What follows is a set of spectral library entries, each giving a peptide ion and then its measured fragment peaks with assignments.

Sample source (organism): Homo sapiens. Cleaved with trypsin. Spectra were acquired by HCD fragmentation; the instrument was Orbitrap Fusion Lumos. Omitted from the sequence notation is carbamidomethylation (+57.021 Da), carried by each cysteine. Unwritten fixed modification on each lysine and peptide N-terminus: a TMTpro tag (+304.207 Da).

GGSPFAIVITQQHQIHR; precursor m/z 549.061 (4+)
157.13	12	int AI-CO
175.12	17	y1
178.40	10	?
178.41	5	?
185.13	3	int AI
185.16	20	int IV-CO
213.16	6	int IV
217.13	7	?
230.11	4	int TQ
284.20	5	int AIV
288.18	7	?
293.17	4	?
302.17	8	?
312.18	16	y2
375.71	5	?
411.23	5	?
419.26	9	b2
425.26	11	y3
464.75	5	?
465.24	6	y7-NH3++
478.29	10	a3
488.28	47	b3-H2O
506.29	100	b3
524.28	26	y8++
553.32	15	y4
580.82	23	y9++
630.35	18	y10++
686.89	7	y11++
687.39	7	y11++ 13C
690.38	23	y5
722.41	14	y12++
736.37	4	?
750.41	28	b5
793.45	5	a6
818.44	18	y6
821.45	36	b6
946.49	14	y7
1047.54	30	y8
1160.63	13	y9
1259.69	4	y10
Conf.: 99%